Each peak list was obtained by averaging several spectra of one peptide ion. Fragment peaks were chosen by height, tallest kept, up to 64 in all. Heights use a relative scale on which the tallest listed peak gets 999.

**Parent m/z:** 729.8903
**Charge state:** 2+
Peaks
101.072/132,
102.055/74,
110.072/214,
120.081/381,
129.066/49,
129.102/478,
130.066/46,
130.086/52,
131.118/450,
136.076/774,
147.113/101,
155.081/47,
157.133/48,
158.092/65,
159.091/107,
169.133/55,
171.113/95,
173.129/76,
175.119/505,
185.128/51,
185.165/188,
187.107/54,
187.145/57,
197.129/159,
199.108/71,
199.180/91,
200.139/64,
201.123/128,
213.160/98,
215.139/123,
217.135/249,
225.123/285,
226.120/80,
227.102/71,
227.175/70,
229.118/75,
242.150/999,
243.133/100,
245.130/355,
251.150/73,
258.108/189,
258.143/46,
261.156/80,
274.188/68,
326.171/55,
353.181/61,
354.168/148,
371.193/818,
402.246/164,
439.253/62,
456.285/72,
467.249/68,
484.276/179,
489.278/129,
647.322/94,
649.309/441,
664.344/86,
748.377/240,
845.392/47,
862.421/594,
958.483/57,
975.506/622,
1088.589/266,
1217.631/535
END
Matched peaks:
- 175.119: y1 +R
- 274.188: y2 +V
- 402.246: y3 +Q
- 489.278: y4 +S
- 649.309: y5 +C[Carbamidomethyl]
- 748.377: y6 +V
- 862.421: y7 +N
- 975.506: y8 +L
- 1088.589: y9 +I
- 1217.631: y10 +E
- 242.150: b2 +LQ
- 371.193: b3 +E
- 484.276: b4 +I
- 158.092: y1-NH3
- 845.392: y7-NH3
- 958.483: y8-NH3
- 664.344: y11-H2O++
- 225.123: b2-NH3
- 353.181: b3-H2O
- 354.168: b3-NH3
- 467.249: b4-NH3
- 456.285: a4
- 199.180: internal IL-CO
- 215.139: internal EI-CO
- 227.175: internal IL
- 243.133: internal EI
- 258.108: internal QE
- 101.072: Q immonium
- 102.055: E immonium
Assignment: LQEILNVC[Carbamidomethyl]SQVR
Reliability: 0.99
Molecular formula: C61H107N19O20S; Stretches of unproven order: L1-Q2

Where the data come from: The specimen is from Escherichia coli. Spectra were acquired by HCD fragmentation.